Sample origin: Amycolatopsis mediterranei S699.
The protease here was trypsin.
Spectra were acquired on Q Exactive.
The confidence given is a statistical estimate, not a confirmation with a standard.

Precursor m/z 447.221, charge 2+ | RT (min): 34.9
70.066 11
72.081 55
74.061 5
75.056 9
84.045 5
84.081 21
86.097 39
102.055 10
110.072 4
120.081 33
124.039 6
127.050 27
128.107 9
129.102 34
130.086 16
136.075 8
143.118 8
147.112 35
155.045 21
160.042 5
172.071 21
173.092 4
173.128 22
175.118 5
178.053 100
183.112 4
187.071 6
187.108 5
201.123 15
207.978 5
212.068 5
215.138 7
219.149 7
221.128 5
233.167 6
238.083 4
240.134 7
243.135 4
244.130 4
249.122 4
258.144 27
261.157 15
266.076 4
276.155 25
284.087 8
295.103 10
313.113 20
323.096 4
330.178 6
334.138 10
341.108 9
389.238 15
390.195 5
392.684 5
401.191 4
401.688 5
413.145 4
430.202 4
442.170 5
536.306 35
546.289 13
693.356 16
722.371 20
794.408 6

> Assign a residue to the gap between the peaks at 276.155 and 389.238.
The spacing of 113.083 matches leucine or isoleucine (L/I), whose residue mass is 113.084.

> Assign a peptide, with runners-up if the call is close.
GNGEFLEK
Match probability: 99%

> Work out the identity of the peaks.
immonium E-H2O 84.045 | immonium K-NH3 84.081 | immonium L/I 86.097 | immonium E 102.055 | immonium F 120.081 | y1-H2O 129.102 | y1-NH3 130.086 | y1 147.112 | b2-NH3 155.045 | b2 172.071 | b3-NH3 212.068 | y2-H2O 258.144 | y2 276.155 | int. GEF 334.138 | b4-NH3 341.108 | y3 389.238 | y4 536.306 | y6 722.371